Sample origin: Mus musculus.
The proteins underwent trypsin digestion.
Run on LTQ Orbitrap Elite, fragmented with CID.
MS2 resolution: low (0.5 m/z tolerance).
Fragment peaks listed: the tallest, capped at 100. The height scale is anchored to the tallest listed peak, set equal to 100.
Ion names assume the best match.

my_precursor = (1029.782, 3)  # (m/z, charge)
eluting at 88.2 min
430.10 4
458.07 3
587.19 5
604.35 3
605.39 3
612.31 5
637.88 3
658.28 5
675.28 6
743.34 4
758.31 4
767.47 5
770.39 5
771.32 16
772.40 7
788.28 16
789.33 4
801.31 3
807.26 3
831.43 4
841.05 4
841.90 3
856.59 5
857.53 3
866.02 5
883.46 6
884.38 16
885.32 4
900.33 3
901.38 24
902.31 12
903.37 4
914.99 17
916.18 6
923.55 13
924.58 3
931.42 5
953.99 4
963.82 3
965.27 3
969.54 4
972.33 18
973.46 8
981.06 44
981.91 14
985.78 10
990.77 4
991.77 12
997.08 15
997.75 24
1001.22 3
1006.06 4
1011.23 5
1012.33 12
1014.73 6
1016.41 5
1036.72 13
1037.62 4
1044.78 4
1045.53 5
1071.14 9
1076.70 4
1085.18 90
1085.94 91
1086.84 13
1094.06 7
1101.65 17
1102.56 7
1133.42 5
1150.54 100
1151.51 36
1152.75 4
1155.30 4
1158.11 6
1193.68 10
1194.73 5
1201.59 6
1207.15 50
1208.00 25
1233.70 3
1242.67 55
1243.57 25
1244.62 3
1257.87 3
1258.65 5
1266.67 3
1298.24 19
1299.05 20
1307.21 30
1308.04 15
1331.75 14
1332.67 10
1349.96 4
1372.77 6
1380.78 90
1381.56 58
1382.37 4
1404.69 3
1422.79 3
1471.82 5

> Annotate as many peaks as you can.
- y6, 758.31
- y8 +EE, 1016.41
- y13++, 831.43
- y14++ +S[Phospho], 914.99
- y17++ +QDD, 1094.06
- y18++ +I, 1150.54
- y19++ +L, 1207.15
- y20++ +A, 1242.67
- y21++ +E, 1307.21
- y22++ +F, 1380.78
- b6, 604.35
- b7 +A, 675.28
- b8 +L, 788.28
- b9 +I, 901.38
- b18++, 1036.72
- y16-H3PO4++, 981.06
- y17-H2O++, 1085.18
- y19-H3PO4++, 1158.11
- y20-H3PO4++, 1193.68
- y21-H2O++, 1298.24
- y22-H3PO4++, 1331.75
- b7-NH3, 658.28
- b8-H2O, 770.39
- b8-NH3, 771.32
- b9-H2O, 883.46
- b9-NH3, 884.38
- y15++ or b17++, 972.33
- precursor-H3PO4+++, 997.08
- b8-NH3 isotope, 772.40
- b8 isotope, 789.33
- b9-NH3 isotope, 885.32
- b9 isotope, 902.31

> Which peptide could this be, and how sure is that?
1. GGNVFEALIQDDS[Phospho]EEEEEEEENRVLK (confident, 99%)